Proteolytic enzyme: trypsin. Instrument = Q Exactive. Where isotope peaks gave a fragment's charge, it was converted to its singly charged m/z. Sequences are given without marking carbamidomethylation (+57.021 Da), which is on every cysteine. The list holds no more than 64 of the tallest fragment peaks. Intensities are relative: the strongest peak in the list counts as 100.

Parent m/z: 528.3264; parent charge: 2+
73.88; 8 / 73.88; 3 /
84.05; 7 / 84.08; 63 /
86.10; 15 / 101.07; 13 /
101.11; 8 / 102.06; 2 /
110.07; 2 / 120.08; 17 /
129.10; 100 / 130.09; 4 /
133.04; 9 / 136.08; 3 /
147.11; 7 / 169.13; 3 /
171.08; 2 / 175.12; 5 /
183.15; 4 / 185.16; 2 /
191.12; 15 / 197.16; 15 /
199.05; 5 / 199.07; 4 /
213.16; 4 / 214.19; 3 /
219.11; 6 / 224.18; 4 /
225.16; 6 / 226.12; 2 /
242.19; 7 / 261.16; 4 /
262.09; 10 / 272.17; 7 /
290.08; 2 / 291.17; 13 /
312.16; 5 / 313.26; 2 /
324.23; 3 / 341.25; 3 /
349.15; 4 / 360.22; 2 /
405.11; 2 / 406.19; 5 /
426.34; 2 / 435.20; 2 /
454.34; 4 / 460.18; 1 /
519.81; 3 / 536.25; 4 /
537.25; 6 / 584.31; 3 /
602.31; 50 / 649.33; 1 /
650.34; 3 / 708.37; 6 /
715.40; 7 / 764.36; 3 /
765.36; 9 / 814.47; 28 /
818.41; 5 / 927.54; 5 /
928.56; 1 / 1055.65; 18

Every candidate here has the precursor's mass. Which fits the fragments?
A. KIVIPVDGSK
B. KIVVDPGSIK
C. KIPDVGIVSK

Option A.

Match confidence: 0.99
Fragment matches: 84.08 = immonium K-NH3 | 86.10 = immonium L/I | 101.11 = a1 | 129.10 = y1-H2O | 130.09 = y1-NH3 | 147.11 = y1 | 214.19 = a2 | 224.18 = b2-H2O | 225.16 = b2-NH3 | 242.19 = b2 | 291.17 = y3 | 312.16 = int PVD | 313.26 = a3 | 324.23 = b3-NH3 | 341.25 = b3 | 406.19 = y4 | 426.34 = a4 | 454.34 = b4 | 519.81 = prec-NH3++ | 584.31 = y6-H2O | 602.31 = y6 | 715.40 = y7 | 814.47 = y8 | 927.54 = y9 | 1055.65 = prec